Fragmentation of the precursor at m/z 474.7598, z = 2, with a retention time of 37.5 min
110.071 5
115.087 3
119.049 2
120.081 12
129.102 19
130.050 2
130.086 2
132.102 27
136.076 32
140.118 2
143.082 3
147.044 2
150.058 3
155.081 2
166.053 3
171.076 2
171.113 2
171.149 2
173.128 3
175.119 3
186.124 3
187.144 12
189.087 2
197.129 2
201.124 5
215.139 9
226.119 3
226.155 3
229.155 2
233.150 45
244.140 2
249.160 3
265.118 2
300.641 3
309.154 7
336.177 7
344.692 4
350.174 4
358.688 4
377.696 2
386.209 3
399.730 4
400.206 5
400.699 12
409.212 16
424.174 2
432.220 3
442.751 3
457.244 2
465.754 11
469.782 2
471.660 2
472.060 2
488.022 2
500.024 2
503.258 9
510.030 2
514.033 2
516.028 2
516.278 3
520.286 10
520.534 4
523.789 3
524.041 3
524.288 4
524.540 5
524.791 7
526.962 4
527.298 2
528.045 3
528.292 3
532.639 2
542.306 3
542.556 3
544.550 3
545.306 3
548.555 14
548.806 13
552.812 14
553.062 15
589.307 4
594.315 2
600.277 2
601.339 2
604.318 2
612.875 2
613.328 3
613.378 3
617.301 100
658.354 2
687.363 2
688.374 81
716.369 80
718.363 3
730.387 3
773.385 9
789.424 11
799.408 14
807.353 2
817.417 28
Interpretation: SRTSANVTI
Probability correct: 0.99
Molecular formula: C38H69N13O15
Precursor error: +1.5 ppm
Intensity explained: 60%
Species: Homo sapiens
Observed mass: 947.505 Da
What each peak is:
132.102,y1
171.076,int(TS-H2O)
173.128,int(VT-CO)
189.087,int(TS)
201.124,int(VT)
215.139,y2-H2O
233.150,y2
244.140,b2
300.641,b6-NH3²⁺
309.154,b6²⁺
350.174,b7-NH3²⁺
358.688,b7²⁺
400.206,b8-H2O²⁺
400.699,b8-NH3²⁺
409.212,b8²⁺
432.220,b4
465.754,parent-H2O²⁺
503.258,b5
589.307,a6
600.277,b6-NH3
617.301,b6
687.363,y7-H2O
688.374,a7
716.369,b7
789.424,a8
799.408,b8-H2O
817.417,b8

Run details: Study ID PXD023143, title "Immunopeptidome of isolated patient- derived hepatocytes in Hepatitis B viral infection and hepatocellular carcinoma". The sample was sourced from Homo sapiens. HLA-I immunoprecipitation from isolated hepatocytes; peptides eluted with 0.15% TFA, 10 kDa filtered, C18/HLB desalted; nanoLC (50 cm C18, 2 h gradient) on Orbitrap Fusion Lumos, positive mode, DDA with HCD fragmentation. The sample: extract: HLA-I bound peptides (immunoprecipitation). Enzyme: none (no digestion step). Instrument and fragmentation method: Orbitrap Fusion Lumos, HCD.